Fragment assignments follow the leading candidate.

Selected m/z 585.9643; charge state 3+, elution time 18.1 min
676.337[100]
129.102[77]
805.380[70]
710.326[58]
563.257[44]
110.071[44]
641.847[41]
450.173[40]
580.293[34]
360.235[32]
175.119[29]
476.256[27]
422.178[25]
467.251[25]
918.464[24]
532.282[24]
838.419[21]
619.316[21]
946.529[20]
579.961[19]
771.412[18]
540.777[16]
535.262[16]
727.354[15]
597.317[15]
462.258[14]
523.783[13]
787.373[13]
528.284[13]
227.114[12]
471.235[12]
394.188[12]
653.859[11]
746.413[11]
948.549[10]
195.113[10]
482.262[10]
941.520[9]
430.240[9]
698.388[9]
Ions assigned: 175.119 [y1]; 360.235 [y3]; 532.282 [y5]; 619.316 [y6]; 676.337 [y7]; 805.380 [y8]; 918.464 [y9]; 523.783 [y10++]; 597.317 [y11++]; 653.859 [y12++]; 450.173 [b4]; 563.257 [b5]; 710.326 [b6]; 838.419 [b7]; 476.256 [b8++]; 540.777 [b9++]; 787.373 [y8-H2O]; 394.188 [y8-H2O++]; 467.251 [b8-H2O++]; 422.178 [a4]; 535.262 [a5]; 579.961 [parent-H2O+++]; 580.293 [parent-NH3+++]; 110.071 [Imm-H]
Candidate peptides:
* [Gln->pyro-Glu]-QSNHLFKLEGSGDGKR - 0.99
Modifications: cyclisation to pyroglutamate on the N-terminus; Formula: C75H118N24O25; Matched intensity: 72%; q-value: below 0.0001; Species: Akkermansia muciniphila; Observed mass: 1754.871 Da

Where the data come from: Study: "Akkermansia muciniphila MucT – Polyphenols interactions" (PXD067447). Taxon: Akkermansia muciniphila ATCC BAA-835. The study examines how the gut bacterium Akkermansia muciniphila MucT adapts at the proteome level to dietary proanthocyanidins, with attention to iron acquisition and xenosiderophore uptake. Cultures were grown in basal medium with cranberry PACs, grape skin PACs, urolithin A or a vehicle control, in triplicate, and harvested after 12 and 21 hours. Sample conditions: strain: MucT (ATCC BAA-835); material: cells; medium: basal medium; treatment: vehicle control; time: 21 h. For digestion, trypsin was used. Instrument = Orbitrap Exploris 480; fragmentation = HCD.